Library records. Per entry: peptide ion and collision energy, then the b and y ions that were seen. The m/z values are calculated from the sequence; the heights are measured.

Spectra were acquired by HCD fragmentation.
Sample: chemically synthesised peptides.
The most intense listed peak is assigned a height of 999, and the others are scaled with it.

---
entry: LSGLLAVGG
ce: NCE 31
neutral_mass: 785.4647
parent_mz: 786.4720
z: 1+
Mz: [201.123, 232.129, 258.145, 303.166, 371.229, 416.250, 484.313, 555.350, 654.419, 711.440]
rel: [84, 183, 788, 56, 999, 56, 239, 506, 169, 42]
label: ["b2", "y3", "b3", "y4", "b4", "y5", "b5", "b6", "b7", "b8"]

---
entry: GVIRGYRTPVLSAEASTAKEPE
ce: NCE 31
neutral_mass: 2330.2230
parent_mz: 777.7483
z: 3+
Mz: [148.060, 245.113, 374.156, 401.738, 502.251, 606.864, 650.380, 685.899, 750.420, 785.939, 829.455, 879.979, 915.497, 979.545, 1044.066]
rel: [100, 999, 40, 20, 30, 10, 10, 20, 100, 50, 60, 140, 300, 330, 390]
label: ["y1", "y2", "y3", "b7 2+", "y4", "b11 2+", "b12 2+", "b13 2+", "b14 2+", "b15 2+", "b16 2+", "b17 2+", "b18 2+", "b19 2+", "b20 2+"]

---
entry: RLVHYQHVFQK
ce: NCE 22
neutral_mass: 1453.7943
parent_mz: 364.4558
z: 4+
Mz: [147.113, 253.664, 261.158, 270.192, 275.171, 312.172, 329.687, 335.195, 345.195, 362.854, 369.261, 394.217, 399.224, 422.240, 436.904, 467.754, 475.248, 506.320, 517.288, 521.308, 543.778, 590.822, 658.367, 669.383, 797.442, 934.501]
rel: [100, 170, 270, 100, 70, 290, 20, 20, 90, 150, 340, 30, 200, 599, 110, 999, 310, 100, 230, 210, 140, 130, 90, 60, 260, 20]
label: ["y1", "b4 2+", "y4 2+", "b2", "y2", "b7 3+", "y5 2+", "b5 2+", "b8 3+", "y8 3+", "b3", "b9 3+", "b6 2+", "y3", "b10 3+", "b7 2+", "y7 2+", "b4", "b8 2+", "y4", "y8 2+", "b9 2+", "y5", "b5", "b6", "b7"]

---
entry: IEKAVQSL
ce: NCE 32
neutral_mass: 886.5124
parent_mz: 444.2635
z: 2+
Mz: [132.102, 219.134, 243.134, 347.193, 371.229, 442.266, 446.261, 541.334, 645.393, 669.393, 756.425, 774.436]
rel: [899, 999, 330, 120, 90, 340, 40, 210, 509, 130, 250, 460]
label: ["y1", "y2", "b2", "y3", "b3", "b4", "y4", "b5", "y6", "b6", "b7", "y7"]

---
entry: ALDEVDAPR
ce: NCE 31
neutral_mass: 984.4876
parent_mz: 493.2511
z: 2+
Mz: [175.119, 185.128, 272.172, 300.155, 343.209, 429.198, 458.236, 557.304, 686.347, 801.374, 914.458]
rel: [50, 400, 130, 220, 579, 60, 490, 380, 300, 999, 20]
label: ["y1", "b2", "y2", "b3", "y3", "b4", "y4", "y5", "y6", "y7", "y8"]

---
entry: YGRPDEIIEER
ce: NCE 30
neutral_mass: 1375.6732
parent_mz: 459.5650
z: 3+
Mz: [175.119, 273.648, 295.140, 304.162, 359.661, 377.193, 433.204, 546.288, 578.801, 589.273, 607.312, 659.372, 718.315, 788.415, 831.400, 944.484, 1000.495]
rel: [180, 80, 30, 400, 120, 60, 689, 909, 20, 260, 480, 110, 999, 30, 330, 20, 20]
label: ["y1", "y4 2+", "b5 2+", "y2", "b6 2+", "b3", "y3", "y4", "y9 2+", "b5", "y10 2+", "y5", "b6", "y6", "b7", "b8", "y8"]

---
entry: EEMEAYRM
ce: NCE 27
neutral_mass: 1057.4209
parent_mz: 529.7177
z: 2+
Mz: [150.058, 259.092, 306.159, 390.133, 400.675, 469.223, 540.260, 669.302, 800.343, 909.377, 929.386]
rel: [50, 280, 210, 40, 170, 490, 999, 859, 719, 10, 40]
label: ["y1", "b2", "y2", "b3", "y6 2+", "y3", "y4", "y5", "y6", "b7", "y7"]

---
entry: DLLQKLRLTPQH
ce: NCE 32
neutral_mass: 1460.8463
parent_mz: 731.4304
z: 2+
Mz: [156.077, 229.118, 284.135, 342.202, 381.188, 470.261, 482.236, 496.804, 541.340, 560.833, 589.866, 595.320, 617.375, 653.896, 673.917, 711.440, 751.421, 864.505, 867.541, 980.625, 992.600, 1081.673, 1120.659, 1233.743, 1306.784]
rel: [999, 250, 40, 90, 509, 20, 60, 30, 30, 90, 30, 20, 170, 90, 110, 30, 100, 150, 50, 40, 170, 340, 140, 20, 250]
label: ["y1", "b2", "y2", "b3", "y3", "b4", "y4", "y8 2+", "b9 2+", "y9 2+", "b10 2+", "y5", "y10 2+", "b11 2+", "y11 2+", "b6", "y6", "y7", "b7", "b8", "y8", "b9", "y9", "y10", "b11"]

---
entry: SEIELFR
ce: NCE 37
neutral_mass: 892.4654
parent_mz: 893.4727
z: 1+
Mz: [175.119, 217.082, 322.187, 330.166, 435.271, 459.209, 564.314, 572.293, 677.398]
rel: [579, 999, 110, 559, 270, 589, 90, 110, 310]
label: ["y1", "b2", "y2", "b3", "y3", "b4", "y4", "b5", "y5"]

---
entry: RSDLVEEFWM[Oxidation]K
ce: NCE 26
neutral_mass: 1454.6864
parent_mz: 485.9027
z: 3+
Mz: [147.113, 286.164, 294.148, 314.152, 350.685, 359.167, 472.251, 480.228, 571.320, 627.296, 700.362, 756.339, 829.405, 885.381, 976.473]
rel: [50, 20, 130, 60, 20, 210, 999, 200, 490, 230, 190, 190, 120, 280, 10]
label: ["y1", "b5 2+", "y2", "y4 2+", "b6 2+", "b3", "b4", "y3", "b5", "y4", "b6", "y5", "b7", "y6", "b8"]

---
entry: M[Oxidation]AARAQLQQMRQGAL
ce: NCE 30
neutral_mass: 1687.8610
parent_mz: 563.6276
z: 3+
Mz: [132.102, 203.139, 219.080, 260.160, 290.117, 323.160, 379.703, 388.219, 443.732, 446.218, 507.761, 517.255, 544.320, 645.314, 651.332, 675.361, 700.383, 715.361, 735.902, 743.872, 758.398, 771.420, 779.391, 803.419, 886.456, 931.478, 1014.515, 1044.562]
rel: [530, 204, 143, 41, 41, 347, 224, 224, 245, 82, 61, 82, 224, 571, 163, 673, 102, 82, 449, 408, 408, 347, 816, 999, 204, 306, 41, 61]
label: ["y1", "y2", "b2", "y3", "b3", "b6 2+", "b7 2+", "y4", "b8 2+", "b4", "b9 2+", "b5", "y5", "b6", "b11 2+", "y6", "y12 2+", "b12 2+", "y13 2+", "b13 2+", "b7", "y14 2+", "b14 2+", "y7", "b8", "y8", "b9", "y9"]

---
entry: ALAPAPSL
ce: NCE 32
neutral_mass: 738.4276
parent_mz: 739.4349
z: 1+
Mz: [185.128, 219.134, 256.166, 316.187, 353.218, 387.224, 424.255, 484.277, 555.314]
rel: [80, 50, 80, 999, 50, 60, 40, 270, 50]
label: ["b2", "y2", "b3", "y3", "b4", "y4", "b5", "y5", "y6"]

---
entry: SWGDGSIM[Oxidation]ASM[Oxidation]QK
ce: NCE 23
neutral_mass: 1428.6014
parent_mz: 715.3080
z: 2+
Mz: [147.113, 274.119, 275.171, 331.140, 422.207, 446.167, 503.188, 509.239, 578.752, 580.276, 590.221, 671.792, 703.305, 727.311, 840.395, 850.340, 921.377, 927.427, 984.449, 1099.476, 1155.445, 1156.497]
rel: [50, 839, 60, 100, 110, 200, 60, 210, 519, 230, 70, 130, 50, 430, 220, 60, 70, 120, 320, 170, 50, 999]
label: ["y1", "b2", "y2", "b3", "y3", "b4", "b5", "y4", "y11 2+", "y5", "b6", "y12 2+", "b7", "y6", "y7", "b8", "b9", "y8", "y9", "y10", "b11", "y11"]